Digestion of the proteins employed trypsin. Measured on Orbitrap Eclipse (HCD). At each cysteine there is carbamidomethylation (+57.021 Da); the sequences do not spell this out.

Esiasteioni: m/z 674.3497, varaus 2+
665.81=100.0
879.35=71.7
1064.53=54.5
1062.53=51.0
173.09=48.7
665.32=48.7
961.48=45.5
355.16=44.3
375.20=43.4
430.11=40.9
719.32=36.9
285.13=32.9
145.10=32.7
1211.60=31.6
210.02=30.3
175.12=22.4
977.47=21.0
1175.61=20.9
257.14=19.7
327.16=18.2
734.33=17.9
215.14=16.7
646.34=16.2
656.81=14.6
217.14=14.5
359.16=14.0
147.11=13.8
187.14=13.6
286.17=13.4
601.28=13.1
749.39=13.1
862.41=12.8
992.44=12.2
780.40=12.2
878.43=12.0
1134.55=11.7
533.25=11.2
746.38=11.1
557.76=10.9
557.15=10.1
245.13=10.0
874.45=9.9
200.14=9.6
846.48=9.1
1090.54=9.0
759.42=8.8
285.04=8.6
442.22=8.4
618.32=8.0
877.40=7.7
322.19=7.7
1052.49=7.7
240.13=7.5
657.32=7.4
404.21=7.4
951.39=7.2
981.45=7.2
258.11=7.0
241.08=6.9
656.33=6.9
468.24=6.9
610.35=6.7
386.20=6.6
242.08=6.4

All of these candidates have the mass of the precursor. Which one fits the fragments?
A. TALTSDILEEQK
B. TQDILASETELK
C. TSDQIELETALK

Choice A, TALTSDILEEQK.

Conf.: 99%
Fragment matches:
147.11,y1
404.21,y3
533.25,y4
646.34,y5
759.42,y6
874.45,y7
961.48,y8
1062.53,y9
1175.61,y10
173.09,b2
286.17,b3
386.20,y3-18
145.10,a2